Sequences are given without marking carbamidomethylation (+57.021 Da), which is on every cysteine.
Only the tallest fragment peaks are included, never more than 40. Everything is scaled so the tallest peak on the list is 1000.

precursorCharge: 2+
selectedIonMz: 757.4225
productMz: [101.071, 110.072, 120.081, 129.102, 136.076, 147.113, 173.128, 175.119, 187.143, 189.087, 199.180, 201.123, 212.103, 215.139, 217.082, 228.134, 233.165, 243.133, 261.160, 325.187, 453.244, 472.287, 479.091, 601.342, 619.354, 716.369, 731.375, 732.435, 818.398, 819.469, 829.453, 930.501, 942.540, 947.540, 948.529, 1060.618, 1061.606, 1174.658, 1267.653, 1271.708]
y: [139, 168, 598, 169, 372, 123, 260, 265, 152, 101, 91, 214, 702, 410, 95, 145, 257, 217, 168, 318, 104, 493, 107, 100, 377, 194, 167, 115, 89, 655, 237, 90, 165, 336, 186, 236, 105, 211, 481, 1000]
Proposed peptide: LEPNLQSLFPSLR, 99%
Modifications: none
Chemical formula: C69H112N18O20
Theoretical neutral mass: 1512.8300 Da
Explained intensity: 68%
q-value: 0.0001
Protein: Collagen alpha-6(VI) chain (col6a4a, A0AB32TBZ3)
Observed mass: 1512.830 Da
Stretches of unproven order: L1-E2, L5-Q6, P10-L12
Peak annotations: 175.119 is y1; 472.287 is y4; 619.354 is y5; 732.435 is y6; 819.469 is y7; 1060.618 is y9; 1174.658 is y10; 1271.708 is y11; 243.133 is b2; 601.342 is y5-H2O; 930.501 is y8-NH3; 215.139 is a2; 173.128 is internal-SL-CO; 201.123 is internal-SL; 212.103 is internal-PN; 228.134 is internal-NL; 233.165 is internal-LF-CO; 261.160 is internal-LF; 325.187 is internal-PNL; 453.244 is internal-PNLQ; 101.071 is Imm-Q; 120.081 is Imm-F

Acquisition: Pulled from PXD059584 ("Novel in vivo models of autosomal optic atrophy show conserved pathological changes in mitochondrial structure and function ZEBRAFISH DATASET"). The sample was sourced from Danio rerio. The sample: material: larval heads. The proteins had been digested by trypsin. Acquisition was done on Q Exactive. Fragment peaks have been charge-reduced to 1+ wherever their charge could be determined.